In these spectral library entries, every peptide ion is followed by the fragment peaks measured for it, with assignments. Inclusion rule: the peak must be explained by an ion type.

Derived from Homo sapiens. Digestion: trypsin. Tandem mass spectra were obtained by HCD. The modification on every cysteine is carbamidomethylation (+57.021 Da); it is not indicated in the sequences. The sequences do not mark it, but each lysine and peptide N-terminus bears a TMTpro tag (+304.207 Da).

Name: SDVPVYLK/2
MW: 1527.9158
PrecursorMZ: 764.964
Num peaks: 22
136.075 4 imm. Y
169.133 5 internal VP-CO
197.128 6 internal VP
305.215 13 cleaved tag
360.191 9 internal PVY
392.247 9 b(1)
451.320 35 y(1)
473.276 4 internal PVYL
507.273 100 b(2)
564.404 23 y(2)
578.347 12 a(3)
606.341 61 b(3)
703.394 10 b(4)
727.467 33 y(3)
774.468 7 a(5)
802.462 27 b(5)
826.534 5 y(4)
923.587 57 y(5)
937.532 5 a(6)
965.525 18 b(6)
1022.653 10 y(6)
1078.609 9 b(7)
ID confidence: 99%

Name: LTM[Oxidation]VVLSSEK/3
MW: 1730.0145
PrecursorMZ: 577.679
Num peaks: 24
173.128 4 internal LS-CO
201.123 5 internal LS
281.680 4 y(2)-H2O^2+
305.214 9 cleaved tag
390.305 4 a(1)
418.300 16 b(1)
451.321 49 y(1)
501.336 29 b(2)-H2O
519.347 15 b(2)
562.353 3 y(2)-H2O
580.363 22 y(2)
602.383 15 b(3)-CH4SO
648.369 7 b(3)-H2O
649.380 5 y(3)-H2O
666.381 100 b(3)
701.453 14 b(4)-CH4SO
736.414 3 y(4)-H2O
737.453 15 a(4)
754.426 44 y(4)
765.449 73 b(4)
800.523 7 b(5)-CH4SO
849.502 5 y(5)-H2O
864.518 20 b(5)
867.510 24 y(5)
ID confidence: 99%